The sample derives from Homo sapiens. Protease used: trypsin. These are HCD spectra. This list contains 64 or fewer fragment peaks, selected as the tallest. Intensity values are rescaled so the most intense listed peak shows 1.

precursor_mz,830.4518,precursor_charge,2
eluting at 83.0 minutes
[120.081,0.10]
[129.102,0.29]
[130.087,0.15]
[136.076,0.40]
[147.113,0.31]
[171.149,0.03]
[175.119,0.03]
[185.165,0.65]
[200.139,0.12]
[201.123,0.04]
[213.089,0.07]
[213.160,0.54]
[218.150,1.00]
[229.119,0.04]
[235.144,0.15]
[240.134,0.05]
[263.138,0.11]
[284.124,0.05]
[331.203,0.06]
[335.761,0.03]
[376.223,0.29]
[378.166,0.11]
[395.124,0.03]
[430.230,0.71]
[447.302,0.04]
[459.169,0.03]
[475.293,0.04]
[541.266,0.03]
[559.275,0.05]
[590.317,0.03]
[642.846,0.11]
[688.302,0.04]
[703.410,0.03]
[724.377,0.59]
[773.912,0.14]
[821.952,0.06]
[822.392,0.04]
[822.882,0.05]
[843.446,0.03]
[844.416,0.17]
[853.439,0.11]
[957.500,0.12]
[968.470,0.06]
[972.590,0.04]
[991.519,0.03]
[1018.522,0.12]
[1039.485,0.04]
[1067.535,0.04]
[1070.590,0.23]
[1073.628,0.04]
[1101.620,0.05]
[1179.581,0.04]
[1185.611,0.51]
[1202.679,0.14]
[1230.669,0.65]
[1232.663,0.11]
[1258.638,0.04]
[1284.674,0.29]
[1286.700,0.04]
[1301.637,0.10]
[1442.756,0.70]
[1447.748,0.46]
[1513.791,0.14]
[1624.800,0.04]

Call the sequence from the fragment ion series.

The precursor at m/z 830.4518, charge 2+, has a neutral mass of 1658.889 Da.

Reading from the C-terminal end, the y series starts at water plus a proton (19.018):
y1 147.113: +128.095 = K
y2 218.150: +71.037 = A
y4 430.230: +212.080 = a mass that would fit D + P
y5 559.275: +129.045 = E
y7 844.416: +285.141 = a mass that would fit E + R, or V + W
y8 957.500: +113.084 = L/I
y9 1070.590: +113.090 = L/I
y10 1185.611: +115.021 = D
y11 1284.674: +99.063 = V
y12 1447.748: +163.074 = Y
The last y ion falls 212.15 short of MH+, which corresponds to a mass that would fit L/I + V

b series, read from the N-terminus, starting from a proton (1.007):
b2 213.160: +212.153 = a mass that would fit L/I + V
b3 376.223: +163.063 = Y
b4 475.293: +99.070 = V
b5 590.317: +115.024 = D
b6 703.410: +113.093 = L/I
b8 972.590: +269.180 = a mass that would fit L/I + R
b10 1230.669: +258.079 = a gap consistent with E + E
b12 1442.756: +212.087 = a mass that would fit D + P
b13 1513.791: +71.035 = A
Subtracting water and the last b ion from MH+: 128.09 = K

Given the precursor mass, the b ion at 972.590 and the y ion at 844.416 break bonds that are 156.10 apart: R
Given the precursor mass, the b ion at 972.590 and the y ion at 559.275 break bonds that are 129.04 apart: E

The steps fix [212.153 Da]YVDLLREE[212.087 Da]AK, where a mass stands for residues that they leave open. L is written for L/I.

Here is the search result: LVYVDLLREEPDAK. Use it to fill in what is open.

- LV: calculated 212.152, observed 212.153
- PD: calculated 212.080, observed 212.087
Whole peptide: calculated 1658.888 Da, measured 1658.889.

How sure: firm
Fragment matches: 129.10 -> y1-H2O, 130.09 -> y1-NH3, 136.08 -> immonium Y, 147.11 -> y1, 185.17 -> a2, 200.14 -> y2-H2O, 201.12 -> y2-NH3, 213.09 -> int. PD, 213.16 -> b2, 218.15 -> y2, 229.12 -> int. DL, 235.14 -> int. VY-CO, 263.14 -> int. VY, 284.12 -> int. PDA, 376.22 -> b3, 378.17 -> int. YVD, 430.23 -> y4, 475.29 -> b4, 541.27 -> y5-H2O, 559.28 -> y5, 590.32 -> b5, 642.85 -> y11++, 703.41 -> b6, 724.38 -> y12++, 773.91 -> y13++, 844.42 -> y7, 957.50 -> y8, 972.59 -> b8, 1070.59 -> y9, 1185.61 -> y10, 1202.68 -> a10, 1230.67 -> b10, 1284.67 -> y11, 1442.76 -> b12, 1447.75 -> y12, 1513.79 -> b13